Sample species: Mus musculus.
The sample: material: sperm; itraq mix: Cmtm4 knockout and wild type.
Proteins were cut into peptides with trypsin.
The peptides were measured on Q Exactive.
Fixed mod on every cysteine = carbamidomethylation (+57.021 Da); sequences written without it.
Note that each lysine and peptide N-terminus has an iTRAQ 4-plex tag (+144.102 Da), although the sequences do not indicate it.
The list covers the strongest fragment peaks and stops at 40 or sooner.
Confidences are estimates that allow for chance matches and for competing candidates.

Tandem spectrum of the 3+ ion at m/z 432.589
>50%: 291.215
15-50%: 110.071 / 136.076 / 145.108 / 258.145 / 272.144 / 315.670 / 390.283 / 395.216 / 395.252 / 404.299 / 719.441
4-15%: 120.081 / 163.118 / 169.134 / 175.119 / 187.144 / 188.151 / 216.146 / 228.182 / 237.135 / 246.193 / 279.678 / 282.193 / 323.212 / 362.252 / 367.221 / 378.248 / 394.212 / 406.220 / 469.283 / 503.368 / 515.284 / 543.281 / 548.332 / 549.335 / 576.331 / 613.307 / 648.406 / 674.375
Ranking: {"VDRDYVLK": "secure, 99%"}
Matched intensity: 38% | Cleavages seen: 5 of 7 | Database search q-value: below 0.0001 | From protein: Protein HTATIP2 (Htatip2, Q9Z2G9) | Protein positions: 107-114 | Order taken from the database: V1-D2, R3-D4
Ion assignments: y1 at 291.215 | y2 at 404.299 | y3 at 503.368 | y6^2+ at 469.283 | b4^2+ at 315.670 | b4-NH3 at 613.307 | immonium Y at 136.076 | whole tag at 145.108